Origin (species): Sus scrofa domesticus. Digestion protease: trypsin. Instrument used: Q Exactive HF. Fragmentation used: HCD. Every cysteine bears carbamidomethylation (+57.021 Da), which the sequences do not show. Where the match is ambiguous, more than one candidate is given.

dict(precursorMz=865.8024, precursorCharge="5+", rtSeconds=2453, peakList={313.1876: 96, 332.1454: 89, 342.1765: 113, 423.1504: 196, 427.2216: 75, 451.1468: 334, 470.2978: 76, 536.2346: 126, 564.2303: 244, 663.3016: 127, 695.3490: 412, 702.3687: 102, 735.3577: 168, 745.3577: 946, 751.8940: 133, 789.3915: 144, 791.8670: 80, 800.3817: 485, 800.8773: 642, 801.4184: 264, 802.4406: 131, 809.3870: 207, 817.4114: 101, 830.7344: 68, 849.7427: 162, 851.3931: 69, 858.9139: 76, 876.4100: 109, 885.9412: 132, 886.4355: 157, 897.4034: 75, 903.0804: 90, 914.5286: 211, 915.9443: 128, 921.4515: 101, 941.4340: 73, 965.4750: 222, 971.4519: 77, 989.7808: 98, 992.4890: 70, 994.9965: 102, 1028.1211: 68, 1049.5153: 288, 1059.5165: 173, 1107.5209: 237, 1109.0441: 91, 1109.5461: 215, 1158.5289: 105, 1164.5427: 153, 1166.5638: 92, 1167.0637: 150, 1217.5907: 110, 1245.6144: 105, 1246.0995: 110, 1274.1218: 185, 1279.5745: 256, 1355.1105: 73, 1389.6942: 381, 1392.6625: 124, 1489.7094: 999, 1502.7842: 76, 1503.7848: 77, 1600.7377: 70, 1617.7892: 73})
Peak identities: y5 at 735.3577 | y9 at 1107.5209 | y12 at 1389.6942 | y12^2 at 695.3490 | y13 at 1502.7842 | y13^2 at 751.8940 | y14^2 at 817.4114 | y15^2 at 885.9412 | y16^2 at 921.4515 | y17^2 at 994.9965 | y18^2 at 1059.5165 | y19^2 at 1109.0441 | y20^2 at 1166.5638 | y22^3 at 830.7344 | y23^2 at 1274.1218 | y23^3 at 849.7427 | y24^3 at 903.0804 | y25^3 at 941.4340 | b3 at 332.1454 | b6 at 702.3687 | b8 at 914.5286 | b4-H2O at 427.2216 | b15-H2O at 1600.7377 | b15-H2O^2 at 800.8773 | internal IKEV at 470.2978 | y15^2 iso1 at 886.4355 | y19^2 iso1 at 1109.5461 | y20^2 iso1 at 1167.0637 | y13 iso1 at 1503.7848
Proposed sequence: TETIKEVINSEDGSDCGGTDVEFAHMLPGKGSLDEFFHR
Confidence: 0.90
Chemical formula: C185H282N50O66S2
Monoisotopic mass: 4323.9689 Da
Intensity explained: 40%
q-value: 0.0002
Order not shown by the fragments: T1-T3, I4-E6, V7-I8, N9-S14, G18-T19, P28-K30, G31-D34, E35-R39